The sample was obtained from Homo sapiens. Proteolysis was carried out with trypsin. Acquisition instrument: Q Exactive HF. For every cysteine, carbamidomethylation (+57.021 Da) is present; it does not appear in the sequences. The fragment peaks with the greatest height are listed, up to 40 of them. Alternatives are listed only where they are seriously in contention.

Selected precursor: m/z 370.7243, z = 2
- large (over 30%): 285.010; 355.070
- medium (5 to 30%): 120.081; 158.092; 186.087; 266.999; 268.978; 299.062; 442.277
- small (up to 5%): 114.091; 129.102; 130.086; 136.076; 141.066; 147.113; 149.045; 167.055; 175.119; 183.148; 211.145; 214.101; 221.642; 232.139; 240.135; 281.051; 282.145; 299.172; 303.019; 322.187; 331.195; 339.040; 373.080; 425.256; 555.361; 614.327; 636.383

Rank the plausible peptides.
NALPIGR
Confidence: 98%
Next best: n/a

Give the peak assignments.
158.092 → a2
175.119 → y1
186.087 → b2
221.642 → y4^2
232.139 → y2
282.145 → b3-NH3
299.172 → b3
442.277 → y4
555.361 → y5

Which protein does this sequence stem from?
DNA-directed RNA polymerase III subunit RPC2 (POLR3B, Q9NW08), residues 129 to 135.

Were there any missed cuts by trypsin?
None present.